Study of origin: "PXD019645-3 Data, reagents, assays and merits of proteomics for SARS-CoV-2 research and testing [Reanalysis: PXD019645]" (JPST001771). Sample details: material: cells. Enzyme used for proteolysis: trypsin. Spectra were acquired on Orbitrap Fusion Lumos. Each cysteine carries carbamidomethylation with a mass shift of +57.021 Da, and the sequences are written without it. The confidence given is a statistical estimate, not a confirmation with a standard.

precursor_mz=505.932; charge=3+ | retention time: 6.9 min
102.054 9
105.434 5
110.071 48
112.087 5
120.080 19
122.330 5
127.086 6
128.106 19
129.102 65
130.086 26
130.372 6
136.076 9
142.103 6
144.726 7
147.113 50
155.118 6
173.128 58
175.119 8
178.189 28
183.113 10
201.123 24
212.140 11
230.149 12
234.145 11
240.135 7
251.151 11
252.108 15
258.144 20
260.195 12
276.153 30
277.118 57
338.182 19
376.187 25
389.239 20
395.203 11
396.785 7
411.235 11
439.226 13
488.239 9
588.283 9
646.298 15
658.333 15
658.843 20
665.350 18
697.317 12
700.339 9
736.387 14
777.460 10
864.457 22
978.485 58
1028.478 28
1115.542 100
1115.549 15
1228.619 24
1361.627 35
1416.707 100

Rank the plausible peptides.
{"VTSLHNQAFEIEK": "very strong"}

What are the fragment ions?
102.05 -> E immonium, 110.07 -> H immonium, 120.08 -> F immonium, 129.10 -> y1-H2O, 130.09 -> y1-NH3, 147.11 -> y1, 173.13 -> a2, 183.11 -> b2-H2O, 201.12 -> b2, 251.15 -> internal LH, 252.11 -> internal HN, 258.14 -> y2-H2O, 276.15 -> y2, 277.12 -> internal FE, 338.18 -> internal SLH, 389.24 -> y3, 439.23 -> y11(3+), 658.33 -> y11(2+), 665.35 -> y5, 700.34 -> y12-NH3(2+), 736.39 -> y6, 864.46 -> y7, 978.49 -> y8, 1115.55 -> y9, 1228.62 -> y10, 1416.71 -> y12